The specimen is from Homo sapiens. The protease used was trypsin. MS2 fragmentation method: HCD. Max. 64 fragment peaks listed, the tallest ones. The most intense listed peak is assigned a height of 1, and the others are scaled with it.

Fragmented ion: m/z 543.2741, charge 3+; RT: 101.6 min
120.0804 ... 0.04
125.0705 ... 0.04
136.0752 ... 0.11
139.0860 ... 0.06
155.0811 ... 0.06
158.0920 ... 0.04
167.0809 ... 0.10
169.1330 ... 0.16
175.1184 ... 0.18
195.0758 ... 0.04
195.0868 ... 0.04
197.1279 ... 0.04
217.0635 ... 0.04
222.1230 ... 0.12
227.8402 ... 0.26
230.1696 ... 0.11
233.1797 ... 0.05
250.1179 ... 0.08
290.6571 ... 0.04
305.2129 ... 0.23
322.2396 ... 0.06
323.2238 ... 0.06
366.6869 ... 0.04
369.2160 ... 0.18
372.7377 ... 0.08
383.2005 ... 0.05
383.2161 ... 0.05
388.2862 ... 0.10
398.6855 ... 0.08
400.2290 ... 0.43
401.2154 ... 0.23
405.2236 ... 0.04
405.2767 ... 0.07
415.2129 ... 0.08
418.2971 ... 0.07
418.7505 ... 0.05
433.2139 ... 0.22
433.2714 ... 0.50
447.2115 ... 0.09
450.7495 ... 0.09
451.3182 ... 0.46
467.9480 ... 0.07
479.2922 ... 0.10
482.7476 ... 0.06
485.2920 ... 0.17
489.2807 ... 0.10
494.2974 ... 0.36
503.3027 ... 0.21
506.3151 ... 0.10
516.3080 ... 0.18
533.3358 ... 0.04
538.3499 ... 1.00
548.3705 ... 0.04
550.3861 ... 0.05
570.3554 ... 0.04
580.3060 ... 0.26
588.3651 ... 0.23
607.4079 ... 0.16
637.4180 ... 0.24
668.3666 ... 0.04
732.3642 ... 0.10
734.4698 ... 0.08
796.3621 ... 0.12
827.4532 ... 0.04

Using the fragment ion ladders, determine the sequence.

The precursor has m/z 543.2741 and charge 3+, which gives a neutral mass of 1626.800 Da.

y ladder, read from the C-terminal end, beginning with water plus a proton (19.018):
y1 451.3182: +432.3004 = K(+304.21)
y2 538.3499: +87.0317 = S
y3 637.4180: +99.0681 = V
y4 734.4698: +97.0518 = P
How far from the last y ion to MH+? 893.34 = a gap of unknown composition

The b ions, taken from the N-terminus, build up from a proton (1.007):
b1 433.2714: +432.2641 = Q with the terminal +304.21
b2 580.3060: +147.0346 = M(+15.99)

Given the precursor mass, the b ion at 580.3060 and the y ion at 734.4698 break bonds that are 314.04 apart: a gap of unknown composition

These singly charged ions give only part of the sequence: [+304.2071]-QM[+15.9949][314.04]PVSK[+304.2071].

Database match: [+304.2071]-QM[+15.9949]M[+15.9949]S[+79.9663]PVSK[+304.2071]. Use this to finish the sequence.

314.04 = M[+15.9949]S[+79.9663] (calculated 314.034)
Calculated mass 1626.801 Da; observed 1626.800 Da.

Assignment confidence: 0.99
Marked peaks:
  451.3182 y1
  538.3499 y2
  637.4180 y3
  734.4698 y4
  433.2714 b1
  580.3060 b2
  516.3080 b2-CH4SO
  796.3621 b4-H3PO4
  405.2767 a1
  305.2129 whole tag